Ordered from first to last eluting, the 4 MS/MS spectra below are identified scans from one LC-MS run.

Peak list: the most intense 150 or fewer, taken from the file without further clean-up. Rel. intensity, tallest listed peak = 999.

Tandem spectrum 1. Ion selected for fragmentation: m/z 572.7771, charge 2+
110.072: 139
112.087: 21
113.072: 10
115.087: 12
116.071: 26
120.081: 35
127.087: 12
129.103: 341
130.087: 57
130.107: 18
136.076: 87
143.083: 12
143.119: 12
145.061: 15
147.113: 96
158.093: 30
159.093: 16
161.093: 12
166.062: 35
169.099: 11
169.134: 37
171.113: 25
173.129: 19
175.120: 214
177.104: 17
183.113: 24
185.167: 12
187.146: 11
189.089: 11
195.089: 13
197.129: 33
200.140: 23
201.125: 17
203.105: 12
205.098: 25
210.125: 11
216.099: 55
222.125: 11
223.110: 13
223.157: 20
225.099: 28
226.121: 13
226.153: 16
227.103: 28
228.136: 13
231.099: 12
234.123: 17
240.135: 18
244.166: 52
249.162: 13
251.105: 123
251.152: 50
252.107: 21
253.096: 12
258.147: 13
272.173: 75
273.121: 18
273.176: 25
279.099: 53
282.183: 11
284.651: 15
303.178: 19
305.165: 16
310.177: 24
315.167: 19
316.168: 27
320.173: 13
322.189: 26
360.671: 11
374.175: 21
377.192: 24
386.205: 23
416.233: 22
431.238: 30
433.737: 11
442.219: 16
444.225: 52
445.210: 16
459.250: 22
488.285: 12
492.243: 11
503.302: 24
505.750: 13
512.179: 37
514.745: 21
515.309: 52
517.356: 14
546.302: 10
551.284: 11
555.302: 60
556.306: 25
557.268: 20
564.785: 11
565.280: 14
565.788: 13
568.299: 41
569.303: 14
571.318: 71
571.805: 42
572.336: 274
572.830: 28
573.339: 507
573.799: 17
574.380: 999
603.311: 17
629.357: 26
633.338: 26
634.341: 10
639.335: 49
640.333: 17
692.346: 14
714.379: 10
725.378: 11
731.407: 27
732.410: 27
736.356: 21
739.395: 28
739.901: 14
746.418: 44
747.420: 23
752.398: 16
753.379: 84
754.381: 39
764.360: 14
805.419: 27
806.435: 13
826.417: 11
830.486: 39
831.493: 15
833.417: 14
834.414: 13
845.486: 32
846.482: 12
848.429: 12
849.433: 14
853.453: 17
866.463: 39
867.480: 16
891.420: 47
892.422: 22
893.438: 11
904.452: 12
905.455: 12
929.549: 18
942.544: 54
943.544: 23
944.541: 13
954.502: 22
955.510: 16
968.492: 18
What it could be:
- DYLNAHNAAR (0.99)
Molecular formula: C48H73N17O16 | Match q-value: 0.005 | Order not shown by the fragments: D1-Y2, N7-A9
Fragment ions: y1 = 175.12 | y4 = 431.24 | y5 = 568.30 | y5²⁺ = 284.65 | y6 = 639.34 | y6²⁺ = 320.17 | y7 = 753.38 | y7²⁺ = 377.19 | y8 = 866.46 | y8²⁺ = 433.74 | b2 = 279.10 | y1-NH3 = 158.09 | y7-NH3 = 736.36 | y8-NH3 = 849.43 | b3-H2O = 374.18 | a2 = 251.11 | imm. H = 110.07 | imm. R-NH3 = 112.09 | imm. Y = 136.08 | a2 13C = 252.11 | y5 13C = 569.30 | y6 13C = 640.33 | y7 13C = 754.38

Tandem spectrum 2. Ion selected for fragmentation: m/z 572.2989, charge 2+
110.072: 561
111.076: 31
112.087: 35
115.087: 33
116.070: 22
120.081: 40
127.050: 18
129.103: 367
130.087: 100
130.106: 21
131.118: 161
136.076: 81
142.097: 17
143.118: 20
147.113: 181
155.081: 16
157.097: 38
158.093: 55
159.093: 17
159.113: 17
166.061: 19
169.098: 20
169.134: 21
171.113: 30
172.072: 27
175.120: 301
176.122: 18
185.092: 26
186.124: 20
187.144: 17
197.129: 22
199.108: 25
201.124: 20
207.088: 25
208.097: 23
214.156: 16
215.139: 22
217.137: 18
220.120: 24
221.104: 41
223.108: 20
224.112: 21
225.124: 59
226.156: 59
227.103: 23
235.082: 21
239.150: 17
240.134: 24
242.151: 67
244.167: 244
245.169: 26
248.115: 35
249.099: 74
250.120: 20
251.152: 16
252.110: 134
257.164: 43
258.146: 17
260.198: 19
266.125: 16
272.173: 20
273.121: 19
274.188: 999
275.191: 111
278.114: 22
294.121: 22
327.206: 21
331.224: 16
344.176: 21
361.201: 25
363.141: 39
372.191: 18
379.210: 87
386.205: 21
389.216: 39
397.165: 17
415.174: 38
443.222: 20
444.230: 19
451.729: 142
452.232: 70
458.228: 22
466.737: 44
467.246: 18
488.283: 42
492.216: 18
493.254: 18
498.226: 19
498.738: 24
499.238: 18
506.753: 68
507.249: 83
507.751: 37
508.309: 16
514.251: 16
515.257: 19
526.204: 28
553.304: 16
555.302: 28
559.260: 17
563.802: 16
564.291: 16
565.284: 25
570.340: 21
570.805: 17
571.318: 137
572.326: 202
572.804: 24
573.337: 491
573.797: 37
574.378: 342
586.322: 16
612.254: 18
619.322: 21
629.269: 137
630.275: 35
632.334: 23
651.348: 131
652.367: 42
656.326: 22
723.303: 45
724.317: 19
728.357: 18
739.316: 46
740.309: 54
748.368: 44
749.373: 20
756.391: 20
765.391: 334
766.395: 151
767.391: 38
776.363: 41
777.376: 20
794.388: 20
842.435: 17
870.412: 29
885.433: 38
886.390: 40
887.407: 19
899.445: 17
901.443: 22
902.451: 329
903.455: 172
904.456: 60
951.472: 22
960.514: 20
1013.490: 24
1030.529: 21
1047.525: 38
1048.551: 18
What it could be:
- IQHNYVDVR (0.99)
Molecular formula: C50H78N16O15 | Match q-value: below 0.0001 | Order not shown by the fragments: I1-Q2
Fragment ions: y1 = 175.12 | y2 = 274.19 | y3 = 389.22 | y4 = 488.28 | y5 = 651.35 | y6 = 765.39 | y7 = 902.45 | y7²⁺ = 451.73 | b2 = 242.15 | b3 = 379.21 | b4 = 493.25 | b7 = 870.41 | y1-NH3 = 158.09 | y2-NH3 = 257.16 | y3-NH3 = 372.19 | y6-NH3 = 748.37 | y8-NH3 = 1013.49 | y8-H2O²⁺ = 506.75 | y8-NH3²⁺ = 507.25 | b2-NH3 = 225.12 | b3-H2O = 361.20 | b8-H2O = 951.47 | a2 = 214.16 | int NY-CO = 250.12 | int HN = 252.11 | int QH = 266.13 | int NY = 278.11 | int HNY = 415.17 | imm. H = 110.07 | imm. R-NH3 = 112.09 | imm. Y = 136.08 | imm. H 13C = 111.08 | y1 13C = 176.12 | y2 13C = 275.19 | y7²⁺ 13C = 452.23 | y8-NH3²⁺ 13C = 507.75 | y6-NH3 13C = 749.37 | y6 13C = 766.40 | y6 13C2 = 767.39 | y7 13C = 903.46 | y7 13C2 = 904.46

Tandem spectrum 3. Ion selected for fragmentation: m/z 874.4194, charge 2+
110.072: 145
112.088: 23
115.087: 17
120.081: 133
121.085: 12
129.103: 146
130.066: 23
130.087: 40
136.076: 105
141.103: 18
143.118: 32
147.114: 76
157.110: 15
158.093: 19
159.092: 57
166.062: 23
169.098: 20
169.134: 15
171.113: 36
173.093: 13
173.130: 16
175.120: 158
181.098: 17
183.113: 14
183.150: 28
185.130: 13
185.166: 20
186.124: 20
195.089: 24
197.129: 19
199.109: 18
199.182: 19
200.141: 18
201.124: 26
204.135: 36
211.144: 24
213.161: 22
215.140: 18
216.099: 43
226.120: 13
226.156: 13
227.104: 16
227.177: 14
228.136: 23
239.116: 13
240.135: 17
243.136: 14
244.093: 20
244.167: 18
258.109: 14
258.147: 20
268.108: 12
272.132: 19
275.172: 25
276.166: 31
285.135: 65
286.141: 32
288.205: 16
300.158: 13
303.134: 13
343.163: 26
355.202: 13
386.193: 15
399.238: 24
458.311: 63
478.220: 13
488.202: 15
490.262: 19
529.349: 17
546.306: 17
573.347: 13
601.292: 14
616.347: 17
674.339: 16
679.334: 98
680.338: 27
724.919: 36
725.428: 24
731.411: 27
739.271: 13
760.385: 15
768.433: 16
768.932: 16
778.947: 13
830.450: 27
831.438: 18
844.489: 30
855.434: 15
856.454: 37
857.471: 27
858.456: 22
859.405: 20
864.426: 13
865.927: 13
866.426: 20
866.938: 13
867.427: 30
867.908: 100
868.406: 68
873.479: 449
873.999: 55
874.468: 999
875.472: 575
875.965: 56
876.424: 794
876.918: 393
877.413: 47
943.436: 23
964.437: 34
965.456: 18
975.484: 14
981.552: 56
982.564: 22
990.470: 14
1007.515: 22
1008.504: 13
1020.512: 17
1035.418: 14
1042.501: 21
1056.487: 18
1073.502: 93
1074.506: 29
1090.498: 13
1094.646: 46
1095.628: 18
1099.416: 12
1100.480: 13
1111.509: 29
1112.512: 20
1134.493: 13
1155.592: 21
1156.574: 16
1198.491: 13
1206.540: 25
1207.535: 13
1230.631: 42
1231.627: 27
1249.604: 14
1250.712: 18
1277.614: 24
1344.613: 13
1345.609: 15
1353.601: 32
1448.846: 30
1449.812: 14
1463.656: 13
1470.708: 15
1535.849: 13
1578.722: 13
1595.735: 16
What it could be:
- ATERDVYEFFSQAGK (0.90)
Molecular formula: C78H114N20O26 | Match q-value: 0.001 | Order not shown by the fragments: A1-T2, E3-E8
Fragment ions: y1 = 147.11 | y2 = 204.14 | y3 = 275.17 | y5 = 490.26 | b2 = 173.09 | b8 = 964.44 | b9 = 1111.51 | b11 = 1345.61 | y1-H2O = 129.10 | y1-NH3 = 130.09 | y2-H2O = 186.12 | y3-NH3 = 258.15 | imm. R-NH3 = 112.09 | imm. F = 120.08 | imm. Y = 136.08 | imm. F 13C = 121.09 | b9 13C = 1112.51

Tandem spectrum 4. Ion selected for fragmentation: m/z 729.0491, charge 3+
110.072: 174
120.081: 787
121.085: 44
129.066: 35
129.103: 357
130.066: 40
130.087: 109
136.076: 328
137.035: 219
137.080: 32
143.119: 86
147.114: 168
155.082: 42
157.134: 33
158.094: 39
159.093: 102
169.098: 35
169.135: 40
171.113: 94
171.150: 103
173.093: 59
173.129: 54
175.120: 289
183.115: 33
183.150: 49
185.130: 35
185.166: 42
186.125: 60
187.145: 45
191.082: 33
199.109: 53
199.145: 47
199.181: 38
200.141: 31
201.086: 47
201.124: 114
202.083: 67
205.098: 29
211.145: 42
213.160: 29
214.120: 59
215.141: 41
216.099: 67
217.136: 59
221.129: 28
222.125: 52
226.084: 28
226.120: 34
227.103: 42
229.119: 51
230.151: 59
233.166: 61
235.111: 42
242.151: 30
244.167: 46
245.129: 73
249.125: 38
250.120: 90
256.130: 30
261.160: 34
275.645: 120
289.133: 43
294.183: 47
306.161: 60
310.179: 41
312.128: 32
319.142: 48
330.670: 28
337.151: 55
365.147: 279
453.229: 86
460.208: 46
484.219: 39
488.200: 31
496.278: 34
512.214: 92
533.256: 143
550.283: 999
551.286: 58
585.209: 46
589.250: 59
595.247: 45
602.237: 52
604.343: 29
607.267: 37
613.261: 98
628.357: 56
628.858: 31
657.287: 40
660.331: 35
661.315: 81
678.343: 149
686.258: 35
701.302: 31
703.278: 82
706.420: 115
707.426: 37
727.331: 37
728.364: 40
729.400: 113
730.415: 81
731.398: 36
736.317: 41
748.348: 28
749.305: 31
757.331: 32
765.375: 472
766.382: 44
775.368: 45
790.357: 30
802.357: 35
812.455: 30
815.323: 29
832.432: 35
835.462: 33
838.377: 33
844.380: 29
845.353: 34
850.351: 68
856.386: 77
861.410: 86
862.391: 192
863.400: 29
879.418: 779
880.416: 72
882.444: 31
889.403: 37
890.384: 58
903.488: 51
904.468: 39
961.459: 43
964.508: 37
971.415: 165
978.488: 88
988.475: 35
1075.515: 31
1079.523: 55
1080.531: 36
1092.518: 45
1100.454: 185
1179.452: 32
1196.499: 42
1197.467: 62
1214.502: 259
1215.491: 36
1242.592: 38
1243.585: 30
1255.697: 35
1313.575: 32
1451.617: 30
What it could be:
- VVTATISGTLYDEEPLSVYK (0.90)
Molecular formula: C99H157N21O34 | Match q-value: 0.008 | Order not shown by the fragments: T3-T9, P15-L16, S17-V18
Fragment ions: y1 = 147.11 | y2 = 310.18 | y4 = 496.28 | y6 = 706.42 | y7 = 835.46 | y8 = 964.51 | y9 = 1079.52 | y10 = 1242.59 | y11²⁺ = 678.34 | b2 = 199.15 | y1-H2O = 129.10 | y1-NH3 = 130.09 | b9-H2O = 812.46 | a2 = 171.15 | imm. Y = 136.08 | imm. Y 13C = 137.08 | y6 13C = 707.43 | y9 13C = 1080.53 | y10 13C = 1243.59

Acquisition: Cleavage enzyme: trypsin. Fragmentation: HCD.